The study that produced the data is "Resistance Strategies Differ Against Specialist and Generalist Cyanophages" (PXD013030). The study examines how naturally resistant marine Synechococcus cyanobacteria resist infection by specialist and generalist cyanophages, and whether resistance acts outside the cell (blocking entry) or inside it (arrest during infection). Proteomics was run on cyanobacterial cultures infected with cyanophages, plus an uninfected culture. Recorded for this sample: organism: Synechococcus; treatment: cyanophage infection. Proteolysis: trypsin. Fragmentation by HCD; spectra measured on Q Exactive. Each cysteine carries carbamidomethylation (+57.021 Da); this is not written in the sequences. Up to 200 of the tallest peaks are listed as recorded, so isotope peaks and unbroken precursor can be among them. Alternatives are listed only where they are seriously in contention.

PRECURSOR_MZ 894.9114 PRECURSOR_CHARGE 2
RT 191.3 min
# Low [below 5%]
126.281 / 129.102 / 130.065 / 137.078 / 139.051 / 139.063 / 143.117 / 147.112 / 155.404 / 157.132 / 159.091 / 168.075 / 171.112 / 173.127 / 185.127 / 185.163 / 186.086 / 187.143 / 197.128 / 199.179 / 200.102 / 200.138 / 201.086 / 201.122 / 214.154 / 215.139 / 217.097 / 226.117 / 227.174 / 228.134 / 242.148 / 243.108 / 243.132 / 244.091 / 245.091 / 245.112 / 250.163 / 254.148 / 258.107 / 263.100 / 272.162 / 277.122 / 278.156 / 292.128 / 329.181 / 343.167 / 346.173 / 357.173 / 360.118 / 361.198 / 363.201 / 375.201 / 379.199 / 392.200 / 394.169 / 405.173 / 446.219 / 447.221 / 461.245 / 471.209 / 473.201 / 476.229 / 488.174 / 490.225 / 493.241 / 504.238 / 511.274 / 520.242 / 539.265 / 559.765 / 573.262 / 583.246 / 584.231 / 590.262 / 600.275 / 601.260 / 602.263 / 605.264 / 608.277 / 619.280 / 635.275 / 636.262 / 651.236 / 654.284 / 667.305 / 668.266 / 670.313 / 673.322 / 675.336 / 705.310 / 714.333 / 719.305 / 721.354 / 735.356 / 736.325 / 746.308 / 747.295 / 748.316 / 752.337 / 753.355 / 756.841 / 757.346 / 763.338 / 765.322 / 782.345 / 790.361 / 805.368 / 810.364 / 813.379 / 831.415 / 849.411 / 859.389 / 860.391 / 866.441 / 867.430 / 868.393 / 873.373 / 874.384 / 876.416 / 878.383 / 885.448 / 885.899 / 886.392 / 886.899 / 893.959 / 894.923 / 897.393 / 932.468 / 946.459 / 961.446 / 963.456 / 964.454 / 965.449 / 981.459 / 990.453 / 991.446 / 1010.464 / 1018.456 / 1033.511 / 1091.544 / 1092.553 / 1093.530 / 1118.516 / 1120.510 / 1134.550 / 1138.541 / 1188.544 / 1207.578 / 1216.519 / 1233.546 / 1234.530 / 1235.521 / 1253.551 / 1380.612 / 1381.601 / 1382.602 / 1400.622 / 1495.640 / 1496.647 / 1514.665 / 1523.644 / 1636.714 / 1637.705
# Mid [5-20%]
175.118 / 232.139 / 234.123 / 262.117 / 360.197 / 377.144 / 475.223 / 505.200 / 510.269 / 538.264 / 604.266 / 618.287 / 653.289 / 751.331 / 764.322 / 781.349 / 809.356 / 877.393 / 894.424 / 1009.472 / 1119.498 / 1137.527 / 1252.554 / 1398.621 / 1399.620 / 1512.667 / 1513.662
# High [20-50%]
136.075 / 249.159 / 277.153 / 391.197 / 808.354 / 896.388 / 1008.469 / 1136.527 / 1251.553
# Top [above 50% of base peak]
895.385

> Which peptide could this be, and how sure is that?
YLNFDQISGFEDQGR (99%)

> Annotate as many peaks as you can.
y9 = 1008.469 | y11 = 1251.553 | y7 = 808.354 | a2 = 249.159 | imm. Y = 136.075 | b3 = 391.197 | b2 = 277.153 | y10 = 1136.527 | y3 = 360.197 | y12 = 1398.621 | y13 = 1512.667 | y11 M+1 = 1252.554 | y9 M+1 = 1009.472 | y5 = 604.266 | int. NF-CO = 234.123 | y12 M+1 = 1399.620 | int. NF = 262.117 | y4 = 475.223 | y13 M+1 = 1513.662 | y10 M+1 = 1137.527 | y10-NH3 = 1119.498 | y7 M+1 = 809.356 | y2 = 232.139 | int. NFD = 377.144 | b6 = 781.349 | int. NFDQ = 505.200 | b5 = 653.289 | y6 = 751.331 | b4 = 538.264 | b6-NH3 = 764.322 | y1 = 175.118 | a4 = 510.269 | int. LN = 228.134 | int. DQ = 244.091 | precursor-NH3++ = 886.392 | b6 M+1 = 782.345 | b5-NH3 = 636.262 | b3 M+1 = 392.200 | y11-NH3 = 1234.530 | y5 M+1 = 605.264 | y10-NH3 M+1 = 1120.510 | int. LNFD = 490.225 | y13++ = 756.841 | precursor-NH3++ M+1 = 886.899 | y10-H2O = 1118.516 | b8-H2O = 963.456 | y13-NH3 = 1495.640 | b8-H2O M+1 = 964.454 | a2 M+1 = 250.163 | int. QI = 242.148 | b7-H2O = 876.416 | b6-H2O = 763.338 | y6 M+1 = 752.337 | y9-H2O = 990.453 | y11-H2O = 1233.546 | y11 M+2 = 1253.551 | y13 M+2 = 1514.665 | b2 M+1 = 278.156 | b8-H2O M+2 = 965.449 | y13-NH3++ = 748.316 | y3 M+1 = 361.198 | int. LNF = 375.201 | y13-NH3 M+1 = 1496.647 | y12-NH3 = 1381.601 | imm. Y M+1 = 137.078 | int. IS = 201.122 | int. DQI = 357.173 | b6-NH3 M+1 = 765.322 | y13++ M+1 = 757.346 | y3-NH3 = 343.167 | int. IS-CO = 173.127 | b5-H2O = 635.275 | precursor-H2O++ = 885.899 | int. FD = 263.100 | y14++ = 813.379 | y10 M+2 = 1138.541 | int. LN-CO = 200.138 | a4 M+1 = 511.274 | y7 M+2 = 810.364 | b4 M+1 = 539.265 | b8 = 981.459 | y12 M+2 = 1400.622 | int. SGF = 292.128 | int. QG = 186.086 | y4 M+1 = 476.229 | a6 = 753.355 | y12-H2O = 1380.612 | int. QIS = 329.181 | a3 = 363.201 | int. QI-CO = 214.154 | y10-H2O++ = 559.765 | y12-NH3 M+1 = 1382.602

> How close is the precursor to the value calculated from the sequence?
Calculated m/z 894.9130 implies an error of -1.8 ppm.